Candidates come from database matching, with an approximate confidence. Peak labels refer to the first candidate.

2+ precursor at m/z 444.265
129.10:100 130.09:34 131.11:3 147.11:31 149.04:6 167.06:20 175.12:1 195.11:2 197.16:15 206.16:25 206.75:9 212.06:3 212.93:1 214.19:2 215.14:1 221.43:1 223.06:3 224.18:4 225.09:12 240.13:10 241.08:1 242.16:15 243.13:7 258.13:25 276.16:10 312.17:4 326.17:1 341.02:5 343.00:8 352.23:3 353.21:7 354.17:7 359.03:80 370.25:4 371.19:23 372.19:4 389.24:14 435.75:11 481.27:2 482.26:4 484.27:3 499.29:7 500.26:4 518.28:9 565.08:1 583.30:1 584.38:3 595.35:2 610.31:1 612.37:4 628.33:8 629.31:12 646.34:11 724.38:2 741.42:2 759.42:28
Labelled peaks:
y1-H2O: 129.10
y1-NH3: 130.09
y1: 147.11
y6: 759.42
int(LQE): 371.19
y3: 389.24
y5-NH3: 629.31
y5: 646.34
p-NH3^2: 435.75
y2: 276.16
y4: 518.28
y5-H2O: 628.33
b4: 499.29
b2-H2O: 224.18
b3: 370.25
b5: 612.37
b4-NH3: 482.26
a5: 584.38
int(LQEL): 484.27
b3-H2O: 352.23
a2: 214.19
b6: 741.42
b5-NH3: 595.35
b4-H2O: 481.27
Ranked matches:
#1 KLQELEK, very high
Modified residues: none; Chemical formula: C39H70N10O13; Cleavages seen: 6 of 6; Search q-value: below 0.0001; From protein: Transcription factor E (tfe, Q8U3H5); Location: 96-102; Protein's organism: Pyrococcus furiosus; Precursor neutral mass: 886.515 Da

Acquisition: Material from Pyrococcus furiosus was analysed. Structure-function study of archaeal RNA polymerase and Spt4/5 in Pyrococcus furiosus. Affinity purification-mass spectrometry compared His-tagged RNA polymerase (rpoD-tagged strain) pulldowns with a His-tag-only control strain to identify interacting proteins, four replicates each. His-tag pulldown on MagneHis beads from lysed cells, acetone precipitation, SDS-PAGE with 23 gel slices, in-gel trypsin digestion, C18 nanoLC, Q Exactive HF DDA Top30; Mascot-merged results per lane. Conditions of this sample: material: His-tag affinity eluate from cell lysate; genotype: His-tagged rpoD (RNA polymerase subunit D); treatment: pulldown bait: His-tagged RNA polymerase; time: 12 hours growth; medium: half-strength SME with yeast extract, peptone, pyruvate; setting: 95 °C, anaerobic. Proteolysis: trypsin. Instrument | Q Exactive HF.